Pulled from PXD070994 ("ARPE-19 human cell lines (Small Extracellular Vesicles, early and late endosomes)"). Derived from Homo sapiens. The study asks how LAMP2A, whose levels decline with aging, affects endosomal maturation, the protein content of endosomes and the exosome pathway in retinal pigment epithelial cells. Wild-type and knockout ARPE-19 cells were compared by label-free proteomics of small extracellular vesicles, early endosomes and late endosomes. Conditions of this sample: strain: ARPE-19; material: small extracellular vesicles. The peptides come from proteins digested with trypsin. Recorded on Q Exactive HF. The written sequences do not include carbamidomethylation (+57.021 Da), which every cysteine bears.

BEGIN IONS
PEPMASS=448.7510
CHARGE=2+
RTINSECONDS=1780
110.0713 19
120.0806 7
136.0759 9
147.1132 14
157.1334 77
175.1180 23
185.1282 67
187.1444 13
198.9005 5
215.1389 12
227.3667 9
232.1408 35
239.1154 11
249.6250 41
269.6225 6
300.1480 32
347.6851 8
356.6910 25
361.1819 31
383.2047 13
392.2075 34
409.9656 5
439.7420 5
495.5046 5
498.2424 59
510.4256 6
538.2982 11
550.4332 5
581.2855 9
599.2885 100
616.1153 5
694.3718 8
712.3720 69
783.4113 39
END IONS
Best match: LALTHEGR (prob. 0.99)
Modifications: none
Formula: C38H65N13O12
Monoisotopic mass: 895.4876 Da
Matched intensity: 89%
Backbone bonds with an ion: 7 of 7
Protein: Prostaglandin F2 receptor negative regulator (PTGFRN, Q9P2B2)
Species: Homo sapiens
Neutral mass: 895.487 Da
Termini: one end was not made by the enzyme
Stretches of unproven order: none
Fragment assignments: 175.1180 (y1), 232.1408 (y2), 361.1819 (y3), 498.2424 (y4), 249.6250 (y4²⁺), 599.2885 (y5), 300.1480 (y5²⁺), 712.3720 (y6), 356.6910 (y6²⁺), 783.4113 (y7), 392.2075 (y7²⁺), 185.1282 (b2), 581.2855 (y5-H2O), 694.3718 (y6-H2O), 347.6851 (y6-H2O²⁺), 383.2047 (y7-H2O²⁺), 157.1334 (a2), 439.7420 (precursor-H2O²⁺), 187.1444 (internal LT-CO), 215.1389 (internal LT), 239.1154 (internal TH), 110.0713 (immonium H)